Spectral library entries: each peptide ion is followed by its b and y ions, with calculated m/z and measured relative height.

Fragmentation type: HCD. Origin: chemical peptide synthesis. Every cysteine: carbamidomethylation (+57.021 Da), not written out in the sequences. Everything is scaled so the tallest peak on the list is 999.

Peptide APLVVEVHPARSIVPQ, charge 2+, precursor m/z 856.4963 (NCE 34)
147.076 248 y(1)+
169.097 191 b(2)+
244.129 999 y(2)+
282.181 257 b(3)+
343.198 56 y(3)+
381.250 221 b(4)+
480.318 93 b(5)+
585.343 40 b(11)++
609.361 131 b(6)+
628.859 93 b(12)++
666.375 19 y(12)++
685.401 84 b(13)++
699.415 41 y(6)+
708.429 69 b(7)+
734.935 66 b(14)++
770.452 22 y(7)+
845.488 68 b(8)+
867.505 476 y(8)+
1004.564 306 y(9)+
1103.632 168 y(10)+
1232.675 230 y(11)+
1256.711 23 b(12)+
1331.743 294 y(12)+
1430.811 92 y(13)+
1468.863 263 b(14)+
1543.896 40 y(14)+

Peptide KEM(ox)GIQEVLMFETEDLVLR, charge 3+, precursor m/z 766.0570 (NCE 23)
175.119 223 y(1)+
288.203 292 y(2)+
387.271 299 y(3)+
416.697 119 b(7)++
466.231 385 b(8)++
500.355 103 y(4)+
522.773 579 b(9)++
561.295 223 y(9)++
575.286 152 b(5)+
588.294 387 b(10)++
615.382 427 y(5)+
626.816 183 y(10)++
661.828 263 b(11)++
683.358 80 y(11)++
726.349 171 b(12)++
744.425 534 y(6)+
832.387 304 b(7)+
845.473 999 y(7)+
917.985 343 y(15)++
931.455 526 b(8)+
955.450 160 b(16)++
974.515 663 y(8)+
1004.984 118 b(17)++
1044.539 729 b(9)+
1121.584 852 y(9)+
1175.580 495 b(10)+
1252.624 443 y(10)+
1322.648 95 b(11)+
1365.708 116 y(11)+

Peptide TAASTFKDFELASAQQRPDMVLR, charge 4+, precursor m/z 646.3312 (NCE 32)
173.092 695 b(2)+
175.119 172 y(1)+
244.129 151 b(3)+
288.203 32 y(2)+
443.750 16 y(7)++
507.779 69 y(8)++
518.312 209 y(4)+
571.809 136 y(9)++
607.327 211 y(10)++
650.843 840 y(11)++
668.683 140 y(17)+++
686.362 999 y(12)++
707.372 33 b(7)+
717.705 81 y(18)+++
730.392 90 y(6)+
742.904 559 y(13)++
751.388 124 y(19)+++
780.399 324 y(20)+++
804.078 784 y(21)+++
807.425 320 y(14)++
822.399 70 b(8)+
827.757 164 y(22)+++
880.959 240 y(15)++
938.473 643 y(16)++
969.468 54 b(9)+
1002.520 216 y(17)++
1076.054 82 y(18)++
1098.510 140 b(10)+
1098.523 140 b(20)++
1126.578 40 y(19)++

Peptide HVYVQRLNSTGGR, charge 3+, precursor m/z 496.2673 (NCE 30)
175.119 15 y(1)+
237.135 183 b(2)+
289.162 3 y(3)+
390.210 4 y(4)+
392.217 3 b(6)++
400.198 12 b(3)+
430.738 3 y(8)++
477.242 19 y(5)+
494.768 30 y(9)++
499.266 9 b(4)+
544.302 79 y(10)++
549.296 3 b(9)++
591.284 21 y(6)+
599.820 7 b(10)++
625.834 999 y(11)++
627.325 12 b(5)+
656.841 4 b(12)++
675.368 426 y(12)++
704.369 20 y(7)+

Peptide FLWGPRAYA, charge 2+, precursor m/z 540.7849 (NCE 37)
253.118 15 y(2)+
261.160 86 b(2)+
410.709 11 y(7)++
504.261 15 b(4)+
577.309 201 y(5)+
634.331 665 y(6)+
820.410 999 y(7)+
933.494 81 y(8)+

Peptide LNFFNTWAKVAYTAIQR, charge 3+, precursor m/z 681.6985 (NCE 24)
175.119 22 y(1)+
228.134 525 b(2)+
294.677 20 y(5)++
303.178 33 y(2)+
375.203 130 b(3)+
376.208 76 y(6)++
416.262 84 y(3)+
487.299 129 y(4)+
522.271 22 b(4)+
525.309 53 y(9)++
560.827 46 y(10)++
561.790 19 b(9)++
588.346 200 y(5)+
611.324 62 b(10)++
636.314 25 b(5)+
646.843 67 b(11)++
653.867 100 y(11)++
704.391 99 y(12)++
728.375 19 b(12)++
737.362 19 b(6)+
751.410 335 y(6)+
761.412 316 y(13)++
778.898 9 b(13)++
822.447 194 y(7)+
834.946 510 y(14)++
908.481 999 y(15)++
921.515 60 y(8)+
965.502 267 y(16)++
1049.610 17 y(9)+
1122.573 16 b(9)+
1292.679 17 b(11)+

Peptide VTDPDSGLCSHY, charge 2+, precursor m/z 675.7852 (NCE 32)
182.081 24 y(1)+
201.123 263 b(2)+
316.150 98 b(3)+
319.140 353 y(2)+
406.172 240 y(3)+
412.174 6 y(7)++
413.203 6 b(4)+
469.687 4 y(8)++
518.214 884 y(9)++
528.230 11 b(5)+
566.203 408 y(4)+
575.727 93 y(10)++
585.248 45 b(11)++
615.262 18 b(6)+
672.284 9 b(7)+
679.287 139 y(5)+
736.308 327 y(6)+
785.368 4 b(8)+
823.340 629 y(7)+
938.367 443 y(8)+
945.398 4 b(9)+
1035.420 999 y(9)+
1150.447 245 y(10)+
1251.495 83 y(11)+

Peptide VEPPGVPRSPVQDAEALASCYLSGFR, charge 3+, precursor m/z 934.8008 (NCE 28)
175.119 246 y(1)+
229.118 289 b(2)+
290.166 40 y(5)++
326.171 66 b(3)+
379.209 178 y(3)+
466.241 303 y(4)+
495.229 59 y(8)++
508.780 57 b(10)++
579.314 267 b(6)+
579.325 267 y(5)+
587.290 64 y(10)++
742.388 207 y(6)+
815.415 111 b(16)++
871.957 59 b(17)++
902.419 260 y(7)+
907.476 153 b(18)++
919.500 37 b(9)+
989.451 859 y(8)+
1016.552 64 b(10)+
1060.488 999 y(9)+
1112.539 306 b(21)++
1112.544 306 y(20)++
1173.572 436 y(10)+
1190.589 173 y(22)++
1239.116 569 y(23)++
1244.609 213 y(11)+
1287.642 418 y(24)++
1373.652 89 y(12)+
1444.689 75 y(13)+
1559.716 38 y(14)+

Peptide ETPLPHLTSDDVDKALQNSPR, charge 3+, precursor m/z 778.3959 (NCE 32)
175.119 66 y(1)+
231.098 78 b(2)+
272.172 76 y(2)+
301.156 20 y(5)++
328.150 76 b(3)+
359.204 35 y(3)+
441.234 40 b(4)+
457.264 174 y(8)++
473.247 131 y(4)+
514.778 75 y(9)++
564.312 71 y(10)++
601.305 267 y(5)+
621.826 78 y(11)++
679.339 27 y(12)++
714.389 387 y(6)+
722.855 72 y(13)++
773.379 301 y(14)++
785.426 459 y(7)+
810.399 20 b(15)++
829.921 331 y(15)++
898.450 211 y(16)++
913.521 119 y(8)+
946.977 999 y(17)++
1003.519 69 y(18)++
1028.548 138 y(9)+
1052.045 212 y(19)++
1127.617 72 y(10)+
1206.564 26 b(11)+
1242.644 41 y(11)+
1420.659 32 b(13)+
1444.703 46 y(13)+
1545.750 71 y(14)+
1658.834 25 y(15)+